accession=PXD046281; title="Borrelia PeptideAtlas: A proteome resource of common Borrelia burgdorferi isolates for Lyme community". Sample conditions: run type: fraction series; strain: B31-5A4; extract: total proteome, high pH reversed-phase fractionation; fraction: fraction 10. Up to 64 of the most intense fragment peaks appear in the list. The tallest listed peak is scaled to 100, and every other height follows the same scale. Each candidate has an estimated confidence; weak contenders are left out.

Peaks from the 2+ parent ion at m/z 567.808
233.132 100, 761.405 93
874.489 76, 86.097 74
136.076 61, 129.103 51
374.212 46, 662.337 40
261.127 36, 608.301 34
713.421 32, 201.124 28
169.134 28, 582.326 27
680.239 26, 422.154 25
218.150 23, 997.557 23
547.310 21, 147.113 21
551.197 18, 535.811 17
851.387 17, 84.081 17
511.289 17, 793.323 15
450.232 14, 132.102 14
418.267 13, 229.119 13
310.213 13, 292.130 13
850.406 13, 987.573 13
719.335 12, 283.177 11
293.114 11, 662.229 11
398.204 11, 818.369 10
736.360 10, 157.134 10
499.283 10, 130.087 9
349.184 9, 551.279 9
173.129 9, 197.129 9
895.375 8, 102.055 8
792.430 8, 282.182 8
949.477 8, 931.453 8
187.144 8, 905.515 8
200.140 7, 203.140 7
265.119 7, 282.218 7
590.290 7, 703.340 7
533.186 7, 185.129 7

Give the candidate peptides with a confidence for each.
M(+15.99)LIVDESLAK
P(correct): 99%

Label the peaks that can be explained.
233.132	a(2)
761.405	y(7)
874.489	y(8)
86.097	imm(L/I)
129.103	y(1)-H2O
374.212	b(3)
662.337	y(6)
261.127	b(2)
201.124	y(2)-NH3
218.150	y(2)
547.310	y(5)
147.113	y(1)
535.811	precursor-CH4SO 2+
84.081	imm(K-NH3)
418.267	y(4)
310.213	b(3)-CH4SO
987.573	y(9)
157.134	internal LA-CO
130.087	y(1)-NH3
197.129	b(2)-CH4SO
102.055	imm(E)
200.140	y(2)-H2O
185.129	internal LA

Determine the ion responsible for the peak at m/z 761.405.
At m/z 761.405 the ion is y(7), which denotes the last 7 residues (VDESLAK), charge 1+.

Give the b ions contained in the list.
b2 and b3.

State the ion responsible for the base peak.
The ion observed at m/z 233.132 is a(2). It represents the first 2 residues (ML), charge 1+, minus CO.